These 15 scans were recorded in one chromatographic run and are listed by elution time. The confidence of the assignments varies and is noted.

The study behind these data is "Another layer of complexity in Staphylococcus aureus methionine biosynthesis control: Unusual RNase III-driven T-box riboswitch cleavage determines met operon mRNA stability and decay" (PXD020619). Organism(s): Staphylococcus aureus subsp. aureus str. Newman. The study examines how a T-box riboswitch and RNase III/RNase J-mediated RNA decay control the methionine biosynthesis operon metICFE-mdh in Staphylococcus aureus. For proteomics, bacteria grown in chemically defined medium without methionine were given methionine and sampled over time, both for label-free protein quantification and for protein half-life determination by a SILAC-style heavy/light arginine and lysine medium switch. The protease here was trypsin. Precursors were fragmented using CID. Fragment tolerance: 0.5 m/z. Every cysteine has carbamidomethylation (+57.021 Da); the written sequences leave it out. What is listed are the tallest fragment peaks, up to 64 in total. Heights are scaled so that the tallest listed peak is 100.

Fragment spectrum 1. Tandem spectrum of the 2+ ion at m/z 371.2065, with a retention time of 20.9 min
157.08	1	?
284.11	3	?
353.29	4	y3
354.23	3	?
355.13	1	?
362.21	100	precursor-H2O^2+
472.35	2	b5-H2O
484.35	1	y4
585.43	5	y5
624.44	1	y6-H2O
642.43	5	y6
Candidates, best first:
1) VGTMTPK[Label:13C(6)15N(2)] 99%

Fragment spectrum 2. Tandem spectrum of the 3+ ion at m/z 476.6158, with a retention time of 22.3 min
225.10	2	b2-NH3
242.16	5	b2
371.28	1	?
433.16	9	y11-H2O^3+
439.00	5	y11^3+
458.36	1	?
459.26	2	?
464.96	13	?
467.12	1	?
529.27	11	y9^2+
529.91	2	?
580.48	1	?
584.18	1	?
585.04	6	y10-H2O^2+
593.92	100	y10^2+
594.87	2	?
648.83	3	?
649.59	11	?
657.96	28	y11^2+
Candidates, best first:
1) IQETR[Label:13C(6)15N(4)]PLSATK[Label:13C(6)15N(2)]R[Label:13C(6)15N(4)] 90%

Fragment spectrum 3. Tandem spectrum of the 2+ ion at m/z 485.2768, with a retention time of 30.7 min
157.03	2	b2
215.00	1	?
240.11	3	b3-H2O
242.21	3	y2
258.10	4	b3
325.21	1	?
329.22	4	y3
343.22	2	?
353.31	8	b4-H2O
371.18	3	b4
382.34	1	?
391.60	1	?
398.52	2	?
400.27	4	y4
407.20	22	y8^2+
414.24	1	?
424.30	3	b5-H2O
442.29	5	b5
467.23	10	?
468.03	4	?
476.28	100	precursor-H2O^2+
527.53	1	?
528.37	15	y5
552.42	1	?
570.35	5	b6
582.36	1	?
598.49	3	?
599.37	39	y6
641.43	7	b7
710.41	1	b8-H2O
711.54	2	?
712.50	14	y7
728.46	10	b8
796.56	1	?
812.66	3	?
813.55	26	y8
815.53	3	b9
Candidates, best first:
1) GVTLAQASSK[Label:13C(6)15N(2)] 99%

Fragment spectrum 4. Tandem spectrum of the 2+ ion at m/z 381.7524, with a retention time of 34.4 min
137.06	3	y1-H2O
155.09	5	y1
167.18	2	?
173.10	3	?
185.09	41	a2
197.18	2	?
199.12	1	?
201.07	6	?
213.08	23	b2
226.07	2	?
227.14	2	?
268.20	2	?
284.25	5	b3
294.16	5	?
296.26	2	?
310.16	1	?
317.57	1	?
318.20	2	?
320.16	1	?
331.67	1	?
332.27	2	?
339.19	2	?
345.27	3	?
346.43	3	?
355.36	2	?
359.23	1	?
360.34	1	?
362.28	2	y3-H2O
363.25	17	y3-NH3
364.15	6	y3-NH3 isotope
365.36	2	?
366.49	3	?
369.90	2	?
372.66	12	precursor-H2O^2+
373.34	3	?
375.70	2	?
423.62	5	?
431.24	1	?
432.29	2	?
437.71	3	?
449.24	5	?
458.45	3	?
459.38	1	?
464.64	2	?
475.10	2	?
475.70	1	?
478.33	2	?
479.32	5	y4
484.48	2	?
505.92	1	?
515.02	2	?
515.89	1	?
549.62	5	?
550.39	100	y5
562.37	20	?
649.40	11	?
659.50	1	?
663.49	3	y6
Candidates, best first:
1) VIAVPQK[Label:13C(6)15N(2)] 95%

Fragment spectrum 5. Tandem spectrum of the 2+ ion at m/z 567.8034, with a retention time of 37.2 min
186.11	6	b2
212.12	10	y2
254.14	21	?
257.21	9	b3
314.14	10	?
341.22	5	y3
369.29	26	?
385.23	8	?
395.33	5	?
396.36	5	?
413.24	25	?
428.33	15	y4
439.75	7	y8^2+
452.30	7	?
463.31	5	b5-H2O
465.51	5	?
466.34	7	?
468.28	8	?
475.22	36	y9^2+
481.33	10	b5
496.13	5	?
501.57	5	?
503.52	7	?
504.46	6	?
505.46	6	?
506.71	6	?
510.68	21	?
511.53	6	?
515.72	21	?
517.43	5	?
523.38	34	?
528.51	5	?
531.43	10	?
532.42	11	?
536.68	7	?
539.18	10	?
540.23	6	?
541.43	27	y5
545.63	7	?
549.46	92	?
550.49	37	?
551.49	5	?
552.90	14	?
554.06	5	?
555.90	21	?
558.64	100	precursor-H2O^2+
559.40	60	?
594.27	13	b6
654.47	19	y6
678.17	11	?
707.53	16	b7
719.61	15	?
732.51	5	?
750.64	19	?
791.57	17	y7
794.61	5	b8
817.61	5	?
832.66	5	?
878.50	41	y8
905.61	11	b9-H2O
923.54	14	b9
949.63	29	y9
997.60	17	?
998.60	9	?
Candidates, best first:
1) NAASHLLSEGK[Label:13C(6)15N(2)] 99%

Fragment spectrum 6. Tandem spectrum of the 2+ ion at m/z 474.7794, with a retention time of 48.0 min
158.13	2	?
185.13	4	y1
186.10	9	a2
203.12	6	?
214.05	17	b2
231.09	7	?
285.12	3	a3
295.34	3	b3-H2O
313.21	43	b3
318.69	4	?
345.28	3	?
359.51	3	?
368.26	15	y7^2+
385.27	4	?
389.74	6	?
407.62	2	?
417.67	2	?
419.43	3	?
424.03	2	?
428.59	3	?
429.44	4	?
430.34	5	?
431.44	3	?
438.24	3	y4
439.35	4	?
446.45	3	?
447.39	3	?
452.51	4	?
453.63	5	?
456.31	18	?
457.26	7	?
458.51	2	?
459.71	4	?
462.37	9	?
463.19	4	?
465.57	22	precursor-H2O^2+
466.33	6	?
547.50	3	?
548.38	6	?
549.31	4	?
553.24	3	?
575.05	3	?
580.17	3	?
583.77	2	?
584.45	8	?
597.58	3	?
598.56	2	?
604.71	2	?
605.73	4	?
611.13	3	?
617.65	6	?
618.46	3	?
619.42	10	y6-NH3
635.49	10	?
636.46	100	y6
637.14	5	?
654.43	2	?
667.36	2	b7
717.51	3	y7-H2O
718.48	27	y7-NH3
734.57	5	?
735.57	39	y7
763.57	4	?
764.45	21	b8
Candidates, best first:
1) NVVPTGVPR[Label:13C(6)15N(4)] 99%

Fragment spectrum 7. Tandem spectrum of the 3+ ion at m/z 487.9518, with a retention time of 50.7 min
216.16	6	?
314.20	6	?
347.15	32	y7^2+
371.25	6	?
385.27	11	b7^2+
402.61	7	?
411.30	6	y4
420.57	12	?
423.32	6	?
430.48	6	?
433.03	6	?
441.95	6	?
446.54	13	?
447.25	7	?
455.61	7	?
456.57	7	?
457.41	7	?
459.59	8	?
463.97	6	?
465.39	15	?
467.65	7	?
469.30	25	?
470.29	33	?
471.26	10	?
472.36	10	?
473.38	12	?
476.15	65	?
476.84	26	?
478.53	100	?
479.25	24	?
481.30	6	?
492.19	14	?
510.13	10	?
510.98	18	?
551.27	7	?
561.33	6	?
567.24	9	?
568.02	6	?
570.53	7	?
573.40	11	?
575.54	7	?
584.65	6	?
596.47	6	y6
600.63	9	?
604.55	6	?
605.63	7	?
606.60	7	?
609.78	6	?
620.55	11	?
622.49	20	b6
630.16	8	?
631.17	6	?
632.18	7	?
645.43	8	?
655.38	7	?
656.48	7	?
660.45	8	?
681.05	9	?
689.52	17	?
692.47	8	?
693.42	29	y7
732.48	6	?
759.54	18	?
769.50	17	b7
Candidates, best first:
1) SK[Label:13C(6)15N(2)]TAIIFPGQGAQK[Label:13C(6)15N(2)] 50%

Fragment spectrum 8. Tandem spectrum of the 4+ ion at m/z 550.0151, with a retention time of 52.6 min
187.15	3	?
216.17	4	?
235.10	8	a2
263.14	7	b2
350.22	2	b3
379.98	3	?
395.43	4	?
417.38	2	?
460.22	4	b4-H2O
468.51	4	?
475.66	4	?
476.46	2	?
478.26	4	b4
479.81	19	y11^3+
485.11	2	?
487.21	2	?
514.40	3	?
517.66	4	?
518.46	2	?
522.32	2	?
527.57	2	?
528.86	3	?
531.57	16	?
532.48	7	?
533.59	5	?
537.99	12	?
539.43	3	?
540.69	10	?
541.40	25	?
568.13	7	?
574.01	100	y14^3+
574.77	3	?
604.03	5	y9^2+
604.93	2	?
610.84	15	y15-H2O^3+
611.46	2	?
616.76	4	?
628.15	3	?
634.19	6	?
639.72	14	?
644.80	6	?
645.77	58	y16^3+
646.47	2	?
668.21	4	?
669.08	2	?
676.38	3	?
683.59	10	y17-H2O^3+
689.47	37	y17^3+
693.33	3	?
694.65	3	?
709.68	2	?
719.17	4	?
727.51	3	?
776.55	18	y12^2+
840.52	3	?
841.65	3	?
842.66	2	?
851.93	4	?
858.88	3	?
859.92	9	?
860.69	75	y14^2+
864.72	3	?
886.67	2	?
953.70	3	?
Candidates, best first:
1) MMSQPADTEEGR[Label:13C(6)15N(4)]IEQYK[Label:13C(6)15N(2)]R[Label:13C(6)15N(4)] 99%

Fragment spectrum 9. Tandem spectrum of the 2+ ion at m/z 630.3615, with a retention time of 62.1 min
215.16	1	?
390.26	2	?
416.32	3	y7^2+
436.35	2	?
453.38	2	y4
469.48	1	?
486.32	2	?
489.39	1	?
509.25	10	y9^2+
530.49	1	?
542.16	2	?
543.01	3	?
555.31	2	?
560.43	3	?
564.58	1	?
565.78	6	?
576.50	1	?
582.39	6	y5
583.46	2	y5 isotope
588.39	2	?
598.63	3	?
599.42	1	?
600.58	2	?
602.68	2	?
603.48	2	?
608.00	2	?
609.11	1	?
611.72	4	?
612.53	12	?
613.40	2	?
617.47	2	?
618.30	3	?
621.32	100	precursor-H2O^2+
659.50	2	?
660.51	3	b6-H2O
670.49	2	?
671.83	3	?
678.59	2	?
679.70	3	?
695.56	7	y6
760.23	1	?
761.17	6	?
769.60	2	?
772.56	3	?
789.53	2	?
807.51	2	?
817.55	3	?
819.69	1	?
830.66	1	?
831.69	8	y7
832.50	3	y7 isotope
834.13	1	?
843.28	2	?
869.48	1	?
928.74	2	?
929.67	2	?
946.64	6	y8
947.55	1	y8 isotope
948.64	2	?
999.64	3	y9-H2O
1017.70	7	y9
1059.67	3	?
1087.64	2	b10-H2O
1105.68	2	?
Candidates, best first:
1) EIADK[Label:13C(6)15N(2)]IEQGIK[Label:13C(6)15N(2)] 99%

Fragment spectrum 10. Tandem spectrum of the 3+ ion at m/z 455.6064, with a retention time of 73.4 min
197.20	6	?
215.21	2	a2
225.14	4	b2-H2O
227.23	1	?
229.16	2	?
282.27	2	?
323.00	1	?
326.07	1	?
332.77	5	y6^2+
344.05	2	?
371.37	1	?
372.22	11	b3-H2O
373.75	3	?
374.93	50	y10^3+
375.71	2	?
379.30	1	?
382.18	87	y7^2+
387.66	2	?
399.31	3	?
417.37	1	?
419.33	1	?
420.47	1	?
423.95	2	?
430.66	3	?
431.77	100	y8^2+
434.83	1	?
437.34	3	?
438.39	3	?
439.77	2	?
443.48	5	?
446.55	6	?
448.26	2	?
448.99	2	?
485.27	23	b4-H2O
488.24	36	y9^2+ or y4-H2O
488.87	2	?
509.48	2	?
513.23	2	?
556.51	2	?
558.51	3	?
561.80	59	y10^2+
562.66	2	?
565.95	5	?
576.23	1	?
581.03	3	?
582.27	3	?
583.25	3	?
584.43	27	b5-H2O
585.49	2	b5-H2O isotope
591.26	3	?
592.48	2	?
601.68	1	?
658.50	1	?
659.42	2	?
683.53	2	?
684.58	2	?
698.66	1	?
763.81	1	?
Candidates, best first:
1) EIFLVVTGANK[Label:13C(6)15N(2)]R[Label:13C(6)15N(4)] 50%
2) EIFIVVTGANK[Label:13C(6)15N(2)]R[Label:13C(6)15N(4)] 50%
Mass alone cannot separate the I and L versions.

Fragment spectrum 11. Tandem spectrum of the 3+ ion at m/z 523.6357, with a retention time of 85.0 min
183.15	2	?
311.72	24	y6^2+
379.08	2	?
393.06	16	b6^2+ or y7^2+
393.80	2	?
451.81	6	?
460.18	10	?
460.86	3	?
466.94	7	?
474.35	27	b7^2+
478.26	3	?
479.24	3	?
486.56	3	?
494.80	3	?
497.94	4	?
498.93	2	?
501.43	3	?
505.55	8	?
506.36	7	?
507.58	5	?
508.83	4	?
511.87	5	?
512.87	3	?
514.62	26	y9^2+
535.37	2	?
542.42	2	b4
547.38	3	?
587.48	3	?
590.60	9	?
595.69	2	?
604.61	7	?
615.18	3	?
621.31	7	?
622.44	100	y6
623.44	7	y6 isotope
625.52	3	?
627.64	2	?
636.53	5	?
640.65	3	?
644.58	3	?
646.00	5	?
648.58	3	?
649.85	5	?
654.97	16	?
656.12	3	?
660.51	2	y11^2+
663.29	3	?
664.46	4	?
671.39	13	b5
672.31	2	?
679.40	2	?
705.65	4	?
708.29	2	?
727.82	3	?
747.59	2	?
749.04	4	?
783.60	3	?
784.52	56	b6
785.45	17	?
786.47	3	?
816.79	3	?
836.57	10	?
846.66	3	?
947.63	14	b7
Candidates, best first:
1) K[Label:13C(6)15N(2)]LEYELYPSVIAK[Label:13C(6)15N(2)] 99%

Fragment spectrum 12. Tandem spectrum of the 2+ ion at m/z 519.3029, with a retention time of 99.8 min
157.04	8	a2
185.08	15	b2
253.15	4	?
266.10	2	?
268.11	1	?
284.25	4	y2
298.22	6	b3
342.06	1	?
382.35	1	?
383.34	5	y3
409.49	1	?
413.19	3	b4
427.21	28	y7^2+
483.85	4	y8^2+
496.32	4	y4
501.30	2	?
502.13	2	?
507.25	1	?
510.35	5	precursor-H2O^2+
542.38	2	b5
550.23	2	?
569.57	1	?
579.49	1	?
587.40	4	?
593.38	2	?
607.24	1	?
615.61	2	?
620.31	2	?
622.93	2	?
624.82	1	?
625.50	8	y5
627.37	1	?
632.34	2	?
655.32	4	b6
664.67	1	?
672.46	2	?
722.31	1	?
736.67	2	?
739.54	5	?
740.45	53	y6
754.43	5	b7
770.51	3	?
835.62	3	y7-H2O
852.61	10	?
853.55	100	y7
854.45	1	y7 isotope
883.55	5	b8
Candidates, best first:
1) ALIDELVEK[Label:13C(6)15N(2)] 99%

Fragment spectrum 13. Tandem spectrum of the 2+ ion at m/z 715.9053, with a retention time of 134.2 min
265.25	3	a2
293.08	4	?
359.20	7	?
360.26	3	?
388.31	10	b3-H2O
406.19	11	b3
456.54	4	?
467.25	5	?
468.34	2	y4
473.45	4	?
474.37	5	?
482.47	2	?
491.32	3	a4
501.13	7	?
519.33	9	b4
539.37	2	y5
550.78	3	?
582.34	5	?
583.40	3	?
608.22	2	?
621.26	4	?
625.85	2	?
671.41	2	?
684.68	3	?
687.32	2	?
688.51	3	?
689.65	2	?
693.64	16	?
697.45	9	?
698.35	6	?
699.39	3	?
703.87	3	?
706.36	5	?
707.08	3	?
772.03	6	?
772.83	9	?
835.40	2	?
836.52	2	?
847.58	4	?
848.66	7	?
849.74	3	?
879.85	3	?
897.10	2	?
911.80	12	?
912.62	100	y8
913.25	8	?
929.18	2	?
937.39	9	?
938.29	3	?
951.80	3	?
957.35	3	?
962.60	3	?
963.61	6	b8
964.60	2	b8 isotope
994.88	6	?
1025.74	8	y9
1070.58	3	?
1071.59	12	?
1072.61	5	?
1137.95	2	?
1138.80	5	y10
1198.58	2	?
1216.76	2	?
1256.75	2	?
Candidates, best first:
1) EYLIPYIADVVK[Label:13C(6)15N(2)] 60%

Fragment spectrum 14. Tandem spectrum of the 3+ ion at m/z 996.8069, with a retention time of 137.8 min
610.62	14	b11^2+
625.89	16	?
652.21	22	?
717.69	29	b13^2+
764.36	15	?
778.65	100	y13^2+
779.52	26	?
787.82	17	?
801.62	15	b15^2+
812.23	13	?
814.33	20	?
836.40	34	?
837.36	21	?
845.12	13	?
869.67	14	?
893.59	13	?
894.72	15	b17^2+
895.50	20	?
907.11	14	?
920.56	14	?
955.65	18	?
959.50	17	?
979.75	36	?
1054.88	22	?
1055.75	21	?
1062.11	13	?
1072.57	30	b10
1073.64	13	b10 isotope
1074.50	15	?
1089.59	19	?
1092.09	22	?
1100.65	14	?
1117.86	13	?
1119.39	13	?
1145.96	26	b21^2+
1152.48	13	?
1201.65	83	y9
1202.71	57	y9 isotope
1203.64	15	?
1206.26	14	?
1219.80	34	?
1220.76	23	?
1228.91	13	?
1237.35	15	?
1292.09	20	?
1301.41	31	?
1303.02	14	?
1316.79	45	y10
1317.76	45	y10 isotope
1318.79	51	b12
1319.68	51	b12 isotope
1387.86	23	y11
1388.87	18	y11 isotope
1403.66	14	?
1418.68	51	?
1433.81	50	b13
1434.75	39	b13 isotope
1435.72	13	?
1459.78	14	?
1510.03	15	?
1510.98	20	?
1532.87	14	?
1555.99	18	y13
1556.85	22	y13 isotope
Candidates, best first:
1) ALEFNGTHMAFVDPAADPEYIFYAYK[Label:13C(6)15N(2)] 85%

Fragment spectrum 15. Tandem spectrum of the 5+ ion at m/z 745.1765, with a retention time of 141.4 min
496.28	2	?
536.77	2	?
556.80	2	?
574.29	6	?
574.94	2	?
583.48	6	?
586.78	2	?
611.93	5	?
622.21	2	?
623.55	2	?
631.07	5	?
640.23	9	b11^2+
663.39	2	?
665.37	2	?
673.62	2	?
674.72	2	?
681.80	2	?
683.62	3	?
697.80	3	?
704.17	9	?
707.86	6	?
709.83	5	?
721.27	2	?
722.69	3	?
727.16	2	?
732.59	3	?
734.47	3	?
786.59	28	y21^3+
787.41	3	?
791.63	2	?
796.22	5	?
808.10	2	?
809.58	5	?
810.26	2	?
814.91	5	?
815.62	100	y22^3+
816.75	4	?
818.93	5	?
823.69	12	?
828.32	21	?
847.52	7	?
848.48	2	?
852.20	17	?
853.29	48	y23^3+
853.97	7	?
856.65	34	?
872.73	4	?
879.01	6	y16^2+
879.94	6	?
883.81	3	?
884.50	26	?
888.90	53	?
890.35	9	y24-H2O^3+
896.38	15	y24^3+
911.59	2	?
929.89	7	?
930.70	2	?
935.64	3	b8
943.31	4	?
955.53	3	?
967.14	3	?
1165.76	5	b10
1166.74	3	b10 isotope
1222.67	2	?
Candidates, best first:
1) GLEIEK[Label:13C(6)15N(2)]QETELSDDELQEAIDHSLGHLAEMVVK[Label:13C(6)15N(2)] 60%